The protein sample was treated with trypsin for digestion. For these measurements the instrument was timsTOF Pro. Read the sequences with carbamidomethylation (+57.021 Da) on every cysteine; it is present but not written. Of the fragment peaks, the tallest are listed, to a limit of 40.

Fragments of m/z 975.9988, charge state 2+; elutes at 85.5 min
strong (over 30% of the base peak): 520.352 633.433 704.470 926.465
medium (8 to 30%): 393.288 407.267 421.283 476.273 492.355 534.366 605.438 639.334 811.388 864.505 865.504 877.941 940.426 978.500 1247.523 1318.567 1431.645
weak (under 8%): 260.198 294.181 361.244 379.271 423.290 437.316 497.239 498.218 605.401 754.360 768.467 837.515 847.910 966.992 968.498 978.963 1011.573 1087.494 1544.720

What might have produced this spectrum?
VPPLIIACFEGDYDTIK (confidence 0.99)

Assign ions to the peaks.
y2 (260.198), y3 (361.244), y4 (476.273), y5 (639.334), y6 (754.360), y7 (811.388), y8 (940.426), y9 (1087.494), y10 (1247.523), y11 (1318.567), y12 (1431.645), y13 (1544.720), y15^2 (877.941), y16^2 (926.465), b3 (294.181), b4 (407.267), b5 (520.352), b6 (633.433), b7 (704.470), b8 (864.505), b9 (1011.573), a4 (379.271), a5 (492.355), a6 (605.438), p-18^2 (966.992), PPLI internal (421.283), PLII internal (437.316), PPLII internal (534.366), PPLIIA internal (605.401), b8 13C (865.504)

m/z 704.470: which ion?
The identity of the m/z 704.470 peak is b7: the first 7 residues (VPPLIIA), charge 1+.

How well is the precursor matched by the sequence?
Error in ppm: +1.1 (calculated m/z 975.9977).

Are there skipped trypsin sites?
Missed cleavages: none.

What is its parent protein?
Uncharacterized protein (IZO911_LOCUS24513, A0A814UUW6, Adineta steineri), residues 64 to 80; number of other genes with the same peptide: 3.